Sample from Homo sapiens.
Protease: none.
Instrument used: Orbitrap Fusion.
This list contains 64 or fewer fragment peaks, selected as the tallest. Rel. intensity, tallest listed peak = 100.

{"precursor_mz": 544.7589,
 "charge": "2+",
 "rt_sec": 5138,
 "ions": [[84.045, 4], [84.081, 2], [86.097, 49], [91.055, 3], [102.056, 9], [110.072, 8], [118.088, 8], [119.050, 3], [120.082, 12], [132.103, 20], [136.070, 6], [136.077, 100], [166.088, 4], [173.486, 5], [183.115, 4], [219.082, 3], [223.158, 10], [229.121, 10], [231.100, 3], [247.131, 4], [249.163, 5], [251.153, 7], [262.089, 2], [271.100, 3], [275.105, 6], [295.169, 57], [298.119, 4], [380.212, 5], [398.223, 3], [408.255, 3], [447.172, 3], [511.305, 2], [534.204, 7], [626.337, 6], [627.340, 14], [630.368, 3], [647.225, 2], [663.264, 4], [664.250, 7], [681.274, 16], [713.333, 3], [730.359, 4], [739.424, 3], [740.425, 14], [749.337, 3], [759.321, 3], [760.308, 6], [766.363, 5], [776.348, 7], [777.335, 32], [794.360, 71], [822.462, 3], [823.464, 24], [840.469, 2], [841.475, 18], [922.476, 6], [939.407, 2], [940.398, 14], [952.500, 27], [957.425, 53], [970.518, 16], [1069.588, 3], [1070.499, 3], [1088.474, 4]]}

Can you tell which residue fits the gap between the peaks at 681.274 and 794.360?
Peak-to-peak difference 113.086; matches leucine or isoleucine (L/I), residue mass 113.084.

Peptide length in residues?
9 residues in total.

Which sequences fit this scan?
AM[Oxidation]NNSFIYI - secure

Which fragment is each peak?
| m/z | ion |
|---|---|
| 136.077 | immonium Y |
| 794.360 | b7 |
| 295.169 | y2 |
| 957.425 | b8 |
| 86.097 | immonium L/I |
| 777.335 | b7-NH3 |
| 132.103 | y1 |
| 681.274 | b6 |
| 940.398 | b8-NH3 |
| 120.082 | immonium F |
| 776.348 | b7-H2O |
| 534.204 | b5 |
| 664.250 | b6-NH3 |
| 766.363 | a7 |
| 663.264 | b6-H2O |
| 730.359 | b7-CH4SO |
| 447.172 | b4 |
| 219.082 | b2 |
| 408.255 | y3 |
| 262.089 | M[Oxidation]N internal |
| 939.407 | b8-H2O |

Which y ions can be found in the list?
y1, y2 and y3.

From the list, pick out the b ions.
b2, b4, b5, b6, b7 and b8.

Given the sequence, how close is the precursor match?
Theory gives m/z 544.7577; the error is then +2.2 ppm.